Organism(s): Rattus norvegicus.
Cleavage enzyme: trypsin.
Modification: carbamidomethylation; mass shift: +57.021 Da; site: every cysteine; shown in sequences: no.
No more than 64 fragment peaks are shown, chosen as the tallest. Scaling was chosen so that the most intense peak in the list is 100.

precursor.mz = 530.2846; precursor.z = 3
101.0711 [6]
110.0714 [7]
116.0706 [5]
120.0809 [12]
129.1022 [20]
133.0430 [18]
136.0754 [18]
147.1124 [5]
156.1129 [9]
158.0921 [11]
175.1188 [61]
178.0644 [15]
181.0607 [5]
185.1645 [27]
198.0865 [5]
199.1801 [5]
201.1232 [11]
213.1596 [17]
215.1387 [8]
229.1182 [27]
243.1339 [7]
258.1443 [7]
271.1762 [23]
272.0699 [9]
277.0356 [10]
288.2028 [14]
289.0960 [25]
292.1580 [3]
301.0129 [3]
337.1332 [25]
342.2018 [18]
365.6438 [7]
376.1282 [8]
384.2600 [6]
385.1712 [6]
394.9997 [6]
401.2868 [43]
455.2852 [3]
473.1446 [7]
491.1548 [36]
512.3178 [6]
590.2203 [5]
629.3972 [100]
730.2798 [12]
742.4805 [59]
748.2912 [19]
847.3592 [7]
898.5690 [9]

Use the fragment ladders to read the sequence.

The 3+ precursor ion, m/z 530.2846, has neutral mass 1587.832 Da.

In the y series, reading runs from the C-terminus and begins at water plus a proton (19.018):
y1 175.1188: +156.1010 = R
y2 288.2028: +113.0840 = L/I
y3 401.2868: +113.0840 = L/I
y5 629.3972: +228.1104 = a gap that could be D + L/I, or E + V, or M + P
y6 742.4805: +113.0833 = L/I
y ion 898.5690: +156.0885 = a gap that could be R, or G + V
MH+ - last y ion: 690.27 = unidentified residues

b series read N-terminus first; origin at a proton (1.007):
b2 289.0960: +288.0887 = a gap that could be C(+57.02) + Q
b3 376.1282: +87.0322 = S
b4 491.1548: +115.0266 = D
b5 590.2203: +99.0655 = V
b7 748.2912: +158.0709 = a gap that could be A + S, or G + T
b8 847.3592: +99.0680 = V

Across the two ladders, b 590.2203 to the complement of y 898.5690: 101.06 = T
Across the two ladders, b 748.2912 to the complement of y 898.5690: 57.01 = G

These steps get as far as <gap 288.0887>SDVTGVL<gap 228.1104>LLR, leaving the gaps open. Each L may be isoleucine.

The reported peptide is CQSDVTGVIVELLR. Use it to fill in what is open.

288.0887: C[Carbamidomethyl]Q, 288.089 by calculation
228.1104: VE, 228.111 by calculation
The peptide's calculated mass is 1587.829 Da.

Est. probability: 0.99
Fragment assignments: imm(Q) (101.0711), a1 (133.0430), y1-NH3 (158.0921), y1 (175.1188), internal VI-CO (185.1645), internal VT (201.1232), internal VI (213.1596), internal EL-CO (215.1387), internal VE (229.1182), internal EL (243.1339), internal VTG (258.1443), y2-NH3 (271.1762), b2-NH3 (272.0699), y2 (288.2028), b2 (289.0960), internal IVE (342.2018), b3 (376.1282), y3-NH3 (384.2600), y3 (401.2868), internal IVEL (455.2852), b4-H2O (473.1446), b4 (491.1548), y4-H2O (512.3178), b5 (590.2203), y5 (629.3972), b7-H2O (730.2798), y6 (742.4805), b7 (748.2912), b8 (847.3592), y8 (898.5690)